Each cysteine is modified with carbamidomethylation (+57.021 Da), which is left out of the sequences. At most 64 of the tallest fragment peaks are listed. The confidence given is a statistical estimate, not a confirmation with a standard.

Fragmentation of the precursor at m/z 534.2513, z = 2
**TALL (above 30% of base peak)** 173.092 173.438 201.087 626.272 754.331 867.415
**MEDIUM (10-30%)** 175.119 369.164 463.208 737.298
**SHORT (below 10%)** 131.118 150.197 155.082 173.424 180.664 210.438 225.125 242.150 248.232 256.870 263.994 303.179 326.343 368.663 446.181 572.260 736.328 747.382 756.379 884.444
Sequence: AEIQYCQR [high, 99%]
Modifications: only the fixed ones | Error: +1.4 ppm | Share of listed intensity explained: 71% | Backbone bonds with an ion: 6 of 7 | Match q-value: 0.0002 | Precursor neutral mass: 1066.488 Da
Fragment assignments: 173.092 is a2 | 175.119 is y1 | 201.087 is b2 | 242.150 is internal IQ | 303.179 is y2 | 446.181 is y3-NH3 | 463.208 is y3 | 626.272 is y4 | 737.298 is y5-NH3 | 754.331 is y5 | 867.415 is y6

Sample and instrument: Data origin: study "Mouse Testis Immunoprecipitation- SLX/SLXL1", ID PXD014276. The sample was sourced from Mus musculus. Proteins were digested with trypsin. Fragmentation was done with HCD.